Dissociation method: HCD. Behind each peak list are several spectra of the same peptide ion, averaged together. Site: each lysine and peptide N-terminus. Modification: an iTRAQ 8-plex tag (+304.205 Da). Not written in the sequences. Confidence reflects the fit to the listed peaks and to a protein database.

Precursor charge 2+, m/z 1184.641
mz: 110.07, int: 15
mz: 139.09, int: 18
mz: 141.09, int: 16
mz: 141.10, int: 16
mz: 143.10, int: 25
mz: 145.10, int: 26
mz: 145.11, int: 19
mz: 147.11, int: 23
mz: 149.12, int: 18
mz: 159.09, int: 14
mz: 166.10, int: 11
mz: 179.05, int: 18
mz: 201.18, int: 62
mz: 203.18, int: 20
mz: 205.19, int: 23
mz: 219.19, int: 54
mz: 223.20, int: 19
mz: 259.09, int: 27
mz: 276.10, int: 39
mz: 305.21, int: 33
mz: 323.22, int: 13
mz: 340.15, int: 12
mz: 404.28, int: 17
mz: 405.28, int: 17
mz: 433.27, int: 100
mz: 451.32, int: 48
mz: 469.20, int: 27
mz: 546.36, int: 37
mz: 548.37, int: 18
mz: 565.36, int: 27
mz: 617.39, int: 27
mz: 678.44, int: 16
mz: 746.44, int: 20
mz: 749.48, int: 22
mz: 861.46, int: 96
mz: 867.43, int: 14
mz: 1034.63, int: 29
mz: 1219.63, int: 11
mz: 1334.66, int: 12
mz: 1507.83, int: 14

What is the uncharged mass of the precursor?
2367.267 Da, found by subtracting 1.00728 from the m/z and multiplying the difference by 2.

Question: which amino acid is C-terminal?
Lysine (K).

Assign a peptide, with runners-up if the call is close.
QLAEDPFNN[Deamidated]WVALNK, probability 95%

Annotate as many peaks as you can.
159.09 (imm W); 305.21 (cleaved tag); 405.28 (a1); 433.27 (b1); 451.32 (y1); 546.36 (b2); 565.36 (y2); 617.39 (b3); 678.44 (y3); 746.44 (b4); 749.48 (y4); 861.46 (b5); 1034.63 (y6); 1219.63 (b8); 1334.66 (b9); 1507.83 (y10)